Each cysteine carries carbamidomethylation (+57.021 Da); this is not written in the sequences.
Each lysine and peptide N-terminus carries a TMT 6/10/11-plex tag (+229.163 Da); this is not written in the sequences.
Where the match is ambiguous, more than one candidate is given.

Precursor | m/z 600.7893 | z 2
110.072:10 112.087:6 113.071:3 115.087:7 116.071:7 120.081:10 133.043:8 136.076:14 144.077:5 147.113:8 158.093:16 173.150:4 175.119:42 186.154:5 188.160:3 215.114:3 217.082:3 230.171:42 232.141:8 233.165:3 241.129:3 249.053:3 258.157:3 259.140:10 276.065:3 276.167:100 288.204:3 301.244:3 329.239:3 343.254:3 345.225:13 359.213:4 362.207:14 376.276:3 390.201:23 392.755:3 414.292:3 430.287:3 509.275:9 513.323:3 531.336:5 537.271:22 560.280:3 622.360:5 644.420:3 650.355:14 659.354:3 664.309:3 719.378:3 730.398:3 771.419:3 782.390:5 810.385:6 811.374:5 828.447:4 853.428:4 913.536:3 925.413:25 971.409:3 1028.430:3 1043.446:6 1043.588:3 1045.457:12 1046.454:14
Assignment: CFLCDTR 99%
Modifications: only the fixed ones; Theoretical neutral mass: 1199.5630 Da; Precursor error: +0.9 ppm; Share of listed intensity explained: 65%; Bond coverage: 6 of 6; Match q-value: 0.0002; From protein: Laminin subunit beta-1 (LanB1, P11046); Protein's organism: Drosophila melanogaster; Measured neutral mass: 1199.564 Da; Order not fixed by the main ion series: none
Interpreted peaks:
- 112.087: Imm-R-17
- 120.081: Imm-F
- 133.043: Imm-C(cam)
- 158.093: y1-17
- 175.119: y1
- 217.082: int(DT)
- 230.171: tag ion
- 258.157: y2-18
- 259.140: y2-17
- 276.065: int(CD)
- 276.167: y2
- 362.207: a1
- 390.201: b1
- 509.275: a2
- 537.271: b2
- 622.360: a3
- 650.355: b3
- 664.309: y5
- 782.390: a4
- 810.385: b4
- 811.374: y6
- 925.413: b5

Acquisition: Organism(s): Drosophila melanogaster. The sample: extract: iPOND streptavidin pull-down of EdU-labelled nascent chromatin; multiplexed conditions: EdU pulse and thymidine chase replicates. The proteins had been digested by trypsin. Frag. method: HCD.